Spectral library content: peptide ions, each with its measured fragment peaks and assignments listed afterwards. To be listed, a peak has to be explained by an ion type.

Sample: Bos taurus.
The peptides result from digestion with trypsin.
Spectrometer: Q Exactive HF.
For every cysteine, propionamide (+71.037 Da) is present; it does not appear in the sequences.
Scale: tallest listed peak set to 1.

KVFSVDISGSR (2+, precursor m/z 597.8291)
84.082  0.858 imm. K-NH3; 86.097  0.673 imm. L/I; 101.108  0.119 a1; 120.082  0.132 imm. F; 129.114  0.098 imm. R; 175.120  0.216 y1; 210.162  0.079 b2-H2O; 228.172  0.155 b2
319.174  0.075 y3; 357.225  0.061 b3-H2O; 406.204  0.099 y4; 519.288  0.229 y5; 634.316  0.181 y6; 733.379  0.090 y7; 820.414  0.354 y8; 967.489  1.000 y9
1066.554  0.254 y10
Match confidence: 0.99

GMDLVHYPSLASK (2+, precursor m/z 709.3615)
110.071  0.545 imm. H; 129.102  0.606 y1-H2O; 136.076  0.465 imm. Y; 147.113  0.618 y1; 234.146  0.369 y2; 304.096  0.743 b3; 602.350  1.000 y6; 765.423  0.426 y7
816.382  0.442 b7; 902.472  0.586 y8
Match confidence: 0.99

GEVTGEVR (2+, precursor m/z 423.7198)
72.081  1.000 imm. V; 74.061  0.040 imm. T; 84.045  0.056 imm. E-H2O; 102.056  0.083 imm. E; 159.076  0.482 a2; 173.129  0.107 internal VT-CO; 175.119  0.103 y1; 183.112  0.029 internal VT-H2O
187.071  0.803 b2; 201.123  0.153 internal VT; 257.161  0.026 y2-NH3; 258.144  0.063 a3; 268.129  0.023 b3-H2O; 274.187  0.231 y2; 281.153  0.063 y5(2+); 286.139  0.124 b3
288.121  0.034 internal TGE; 321.682  0.066 y6-H2O(2+); 330.687  0.035 y6(2+); 359.195  0.020 a4; 369.179  0.021 b4-H2O; 387.187  0.052 b4; 403.229  0.048 y3; 460.251  0.456 y4
543.291  0.024 y5-H2O; 561.299  0.848 y5; 642.356  0.025 y6-H2O; 660.367  0.335 y6
Match confidence: 0.99

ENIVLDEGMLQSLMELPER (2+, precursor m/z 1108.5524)
175.120  0.723 y1; 244.093  0.740 b2; 357.176  0.356 b3; 401.215  1.000 y3; 774.382  0.224 y6; 974.497  0.390 y8; 1102.541  0.444 y9; 1215.640  0.395 y10
1403.681  0.416 y12; 1532.756  0.435 y13; 1647.748  0.738 y14; 1760.863  0.500 y15
Match confidence: 0.99

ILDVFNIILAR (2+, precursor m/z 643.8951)
120.081  0.481 imm. F; 175.119  0.213 y1; 199.181  1.000 a2; 227.174  0.353 b2; 228.135  0.075 internal NI; 342.201  0.568 b3; 359.240  0.239 y3; 472.325  0.216 y4
585.406  0.157 y5; 699.444  0.363 y6; 846.518  0.741 y7; 945.597  0.181 y8; 1060.613  0.990 y9; 1173.695  0.176 y10
Match confidence: 0.99